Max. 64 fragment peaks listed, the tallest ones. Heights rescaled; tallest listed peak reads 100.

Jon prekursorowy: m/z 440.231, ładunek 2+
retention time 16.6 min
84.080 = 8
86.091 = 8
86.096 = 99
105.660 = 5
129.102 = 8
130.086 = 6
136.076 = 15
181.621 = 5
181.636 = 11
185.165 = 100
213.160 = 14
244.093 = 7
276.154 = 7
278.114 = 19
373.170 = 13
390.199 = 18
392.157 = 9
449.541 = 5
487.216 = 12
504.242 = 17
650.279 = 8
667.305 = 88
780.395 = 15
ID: VIYNNEK
How sure: almost certain
Mods: none; Elemental formula: C39H62N10O13; Calculated mass: 878.4498 Da; Intensity explained: 93%; Backbone bonds with an ion: 5 of 6; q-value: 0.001; Observed mass: 878.447 Da; Termini: one end was not made by the enzyme
Fragment annotation: {"84.080": "immonium K-NH3", "86.096": "immonium L/I", "129.102": "y1-H2O", "130.086": "y1-NH3", "136.076": "immonium Y", "185.165": "a2", "213.160": "b2", "244.093": "internal-NE", "276.154": "y2", "278.114": "internal-YN", "373.170": "y3-NH3", "390.199": "y3", "392.157": "internal-YNN", "487.216": "y4-NH3", "504.242": "y4", "650.279": "y5-NH3", "667.305": "y5", "780.395": "y6"}

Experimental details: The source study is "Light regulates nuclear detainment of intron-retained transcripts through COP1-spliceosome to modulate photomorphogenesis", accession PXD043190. Material from Arabidopsis thaliana was analysed. Recorded for this sample: genotype: DCS2 overexpression (YFP tag); treatment: immunoprecipitation bait DCS2 (YFP tag). Protein digestion was performed with trypsin. Setup: Orbitrap Fusion, HCD.